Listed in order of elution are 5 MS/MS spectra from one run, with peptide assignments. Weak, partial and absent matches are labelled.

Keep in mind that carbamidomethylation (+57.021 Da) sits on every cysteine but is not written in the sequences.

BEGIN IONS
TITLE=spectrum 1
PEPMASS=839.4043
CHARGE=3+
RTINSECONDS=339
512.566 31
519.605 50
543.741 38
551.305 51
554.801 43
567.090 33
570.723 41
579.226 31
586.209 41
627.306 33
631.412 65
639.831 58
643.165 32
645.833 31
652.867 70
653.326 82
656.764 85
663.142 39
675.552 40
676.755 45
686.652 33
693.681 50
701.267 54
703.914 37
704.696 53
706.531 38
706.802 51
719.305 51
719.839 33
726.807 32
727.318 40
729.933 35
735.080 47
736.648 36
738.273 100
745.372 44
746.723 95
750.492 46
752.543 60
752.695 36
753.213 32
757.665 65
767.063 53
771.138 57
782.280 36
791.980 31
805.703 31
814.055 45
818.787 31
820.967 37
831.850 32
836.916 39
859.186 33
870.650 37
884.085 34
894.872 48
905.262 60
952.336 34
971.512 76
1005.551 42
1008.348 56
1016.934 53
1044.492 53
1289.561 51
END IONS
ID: not identified

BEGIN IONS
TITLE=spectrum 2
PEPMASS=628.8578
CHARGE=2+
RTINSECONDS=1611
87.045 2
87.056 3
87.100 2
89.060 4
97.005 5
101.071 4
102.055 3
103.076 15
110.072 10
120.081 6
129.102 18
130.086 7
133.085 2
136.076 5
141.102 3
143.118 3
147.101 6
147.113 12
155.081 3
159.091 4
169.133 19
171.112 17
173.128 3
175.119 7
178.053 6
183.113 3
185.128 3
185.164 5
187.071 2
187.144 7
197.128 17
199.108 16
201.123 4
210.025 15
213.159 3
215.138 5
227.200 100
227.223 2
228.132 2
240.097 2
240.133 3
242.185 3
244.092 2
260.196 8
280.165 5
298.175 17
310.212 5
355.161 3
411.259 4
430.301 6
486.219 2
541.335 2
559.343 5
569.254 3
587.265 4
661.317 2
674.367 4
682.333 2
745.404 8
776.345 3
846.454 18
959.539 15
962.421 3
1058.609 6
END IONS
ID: TPVLTADEGILK (prob. 99%)
Monoisotopic mass: 1255.7024 Da
Source protein: Telomerase protein component 1 (Tep1, P97499)
Residues: 740-751
Assignments:
y1: 147.113
y2: 260.196
y4: 430.301
y5: 559.343
y6: 674.367
y7: 745.404
y8: 846.454
y9: 959.539
y10: 1058.609
b2: 199.108
b3: 298.175
b4: 411.259
y1-H2O: 129.102
y1-NH3: 130.086
y2-H2O: 242.185
y5-H2O: 541.335
b3-H2O: 280.165
a2: 171.112
internal PVL: 310.212
imm. E: 102.055

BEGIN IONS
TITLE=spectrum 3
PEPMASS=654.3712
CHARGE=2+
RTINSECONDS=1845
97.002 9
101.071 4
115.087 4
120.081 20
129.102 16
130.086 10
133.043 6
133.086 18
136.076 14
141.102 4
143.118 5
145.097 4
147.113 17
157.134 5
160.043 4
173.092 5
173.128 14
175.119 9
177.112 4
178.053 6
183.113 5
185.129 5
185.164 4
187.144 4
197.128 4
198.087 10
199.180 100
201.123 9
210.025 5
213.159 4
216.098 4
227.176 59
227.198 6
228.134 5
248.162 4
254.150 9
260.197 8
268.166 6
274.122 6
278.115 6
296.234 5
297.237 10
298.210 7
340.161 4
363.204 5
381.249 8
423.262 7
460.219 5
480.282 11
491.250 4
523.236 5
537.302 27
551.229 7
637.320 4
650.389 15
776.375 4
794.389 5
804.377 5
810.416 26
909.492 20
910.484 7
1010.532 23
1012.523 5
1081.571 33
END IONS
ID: LLATVCLGGYLK (prob. 99%)
Monoisotopic mass: 1306.7319 Da
Source protein: Telomerase protein component 1 (Tep1, P97499)
Residues: 1780-1791
Assignments:
y1: 147.113
y2: 260.197
y3: 423.262
y4: 480.282
y5: 537.302
y6: 650.389
y7: 810.416
y8: 909.492
y9: 1010.532
y10: 1081.571
b2: 227.176
b3: 298.210
y1-H2O: 129.102
y1-NH3: 130.086
b4-H2O: 381.249
a2: 199.180
internal AT-CO: 145.097
internal LA-CO: 157.134
internal AT: 173.092
internal TV-CO: 173.128
internal TV-H2O: 183.113
internal LA: 185.129
internal TV: 201.123
internal LGG: 228.134
internal CL: 274.122
internal GGY: 278.115
imm. C(cam): 133.043
imm. Y: 136.076

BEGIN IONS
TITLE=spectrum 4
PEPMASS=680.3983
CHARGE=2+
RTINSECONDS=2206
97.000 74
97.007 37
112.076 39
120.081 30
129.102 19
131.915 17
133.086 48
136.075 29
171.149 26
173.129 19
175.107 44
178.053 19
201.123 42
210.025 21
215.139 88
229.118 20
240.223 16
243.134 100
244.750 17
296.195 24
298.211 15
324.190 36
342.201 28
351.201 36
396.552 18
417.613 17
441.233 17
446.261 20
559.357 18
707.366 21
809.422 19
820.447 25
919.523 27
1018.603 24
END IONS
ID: ELVVVLNELFGK (prob. 99%)
Monoisotopic mass: 1358.7810 Da
Source protein: Adenylate cyclase type 7 (Adcy7, P51829)
Residues: 301-312
Assignments:
y3: 351.201
y6: 707.366
y7: 820.447
y8: 919.523
y9: 1018.603
b2: 243.134
b3: 342.201
y1-H2O: 129.102
b3-H2O: 324.190
a2: 215.139
internal VVV: 298.211
imm. F: 120.081

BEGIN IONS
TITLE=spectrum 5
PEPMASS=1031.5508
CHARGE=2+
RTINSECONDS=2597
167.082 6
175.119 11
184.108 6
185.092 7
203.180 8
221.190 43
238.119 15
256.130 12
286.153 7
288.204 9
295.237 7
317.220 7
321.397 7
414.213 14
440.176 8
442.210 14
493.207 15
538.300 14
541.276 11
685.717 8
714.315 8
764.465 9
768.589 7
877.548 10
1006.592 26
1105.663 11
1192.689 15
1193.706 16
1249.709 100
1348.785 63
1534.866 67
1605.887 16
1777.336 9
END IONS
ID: GTNPSAWVGSVEILLSYLR (prob. 98%)
Monoisotopic mass: 2061.0895 Da
Source protein: Protein-glutamine gamma-glutamyltransferase K (Tgm1, Q9JLF6)
Residues: 348-366
Assignments:
y1: 175.119
y2: 288.204
y4: 538.300
y6: 764.465
y7: 877.548
y8: 1006.592
y9: 1105.663
y10: 1192.689
y11: 1249.709
y12: 1348.785
y13: 1534.866
y14: 1605.887
b7: 714.315
b5-NH3: 440.176
internal PS-H2O: 167.082
internal PS: 185.092
internal PSA-H2O: 238.119
internal PSA: 256.130
internal WV: 286.153
internal AWVG: 414.213
internal PSAW: 442.210
internal PSAWV: 541.276

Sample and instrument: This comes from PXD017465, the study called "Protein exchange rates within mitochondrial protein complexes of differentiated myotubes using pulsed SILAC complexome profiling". Species of origin: Mus musculus. Sample conditions: strain: C2C12; material: differentiated myotubes, mitochondrial fraction; treatment: pulsed SILAC heavy arginine and lysine; time: 6 hours labelling. Proteins were cut into peptides with trypsin. Fragmentation by HCD; spectra measured on Q Exactive.